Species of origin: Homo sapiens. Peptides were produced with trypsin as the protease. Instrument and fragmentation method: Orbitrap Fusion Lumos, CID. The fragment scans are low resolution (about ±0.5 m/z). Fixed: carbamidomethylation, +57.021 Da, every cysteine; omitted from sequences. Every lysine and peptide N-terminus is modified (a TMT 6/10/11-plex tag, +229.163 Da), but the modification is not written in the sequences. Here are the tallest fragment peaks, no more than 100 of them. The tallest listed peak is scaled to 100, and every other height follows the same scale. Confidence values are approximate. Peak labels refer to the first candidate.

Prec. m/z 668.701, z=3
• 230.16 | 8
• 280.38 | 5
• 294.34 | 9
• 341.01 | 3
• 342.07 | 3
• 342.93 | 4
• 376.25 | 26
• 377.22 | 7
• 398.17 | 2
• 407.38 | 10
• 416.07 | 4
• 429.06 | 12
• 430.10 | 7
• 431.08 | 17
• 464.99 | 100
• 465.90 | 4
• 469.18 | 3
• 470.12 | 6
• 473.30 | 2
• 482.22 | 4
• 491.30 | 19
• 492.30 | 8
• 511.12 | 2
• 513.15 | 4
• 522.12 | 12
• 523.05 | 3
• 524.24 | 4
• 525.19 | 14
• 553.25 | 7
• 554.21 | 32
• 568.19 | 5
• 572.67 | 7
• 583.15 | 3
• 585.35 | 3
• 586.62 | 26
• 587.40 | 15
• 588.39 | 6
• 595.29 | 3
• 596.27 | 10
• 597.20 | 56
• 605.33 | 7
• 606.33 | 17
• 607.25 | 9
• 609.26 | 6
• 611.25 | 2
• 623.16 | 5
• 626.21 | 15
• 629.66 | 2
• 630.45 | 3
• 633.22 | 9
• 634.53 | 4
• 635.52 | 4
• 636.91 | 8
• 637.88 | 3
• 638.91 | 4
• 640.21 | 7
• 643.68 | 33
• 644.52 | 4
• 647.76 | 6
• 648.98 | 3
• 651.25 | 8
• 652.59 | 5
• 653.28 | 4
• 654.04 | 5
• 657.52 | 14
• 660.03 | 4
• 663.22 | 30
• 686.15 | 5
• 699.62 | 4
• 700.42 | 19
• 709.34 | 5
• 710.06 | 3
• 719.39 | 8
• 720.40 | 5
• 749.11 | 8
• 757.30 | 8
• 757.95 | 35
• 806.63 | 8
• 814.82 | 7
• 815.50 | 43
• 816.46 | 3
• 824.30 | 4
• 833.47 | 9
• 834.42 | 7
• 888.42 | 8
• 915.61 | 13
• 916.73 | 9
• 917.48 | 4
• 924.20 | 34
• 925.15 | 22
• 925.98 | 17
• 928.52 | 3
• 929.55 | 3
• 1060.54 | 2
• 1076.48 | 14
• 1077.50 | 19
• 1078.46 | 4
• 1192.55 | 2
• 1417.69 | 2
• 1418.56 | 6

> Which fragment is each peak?
y1 +K 376.25 | y2 +D 491.30 | y3 +D 606.33 | y4 +L 719.39 | y5 +N 833.47 | y7 +NE 1076.48 | y8^2+ +D 596.27 | y10 +PE 1417.69 | y10^2+ 709.34 | b1^2+ +K 294.34 | b3^2+ +PE 407.38 | b4 +D 928.52 | b4^2+ 464.99 | b5^2+ +N 522.12 | b6^2+ +E 586.62 | b7^2+ +N 643.68 | b9^2+ +LD 757.30 | y1 M+1 377.22 | y2 M+1 492.30

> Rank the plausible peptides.
KPEDNENLDDK
Estimated probability: 99%
Alternatives: none

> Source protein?
AT-rich interactive domain-containing protein 4B (ARID4B, Q4LE39), residues 493 to 503.

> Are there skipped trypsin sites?
None present.

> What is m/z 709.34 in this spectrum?
The peak at m/z 709.34 comes from y10^2+, that is, the last 10 residues (PEDNENLDDK), charge 2+.

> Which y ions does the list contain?
y1, y2, y3, y4, y5, y7, y8 and y10.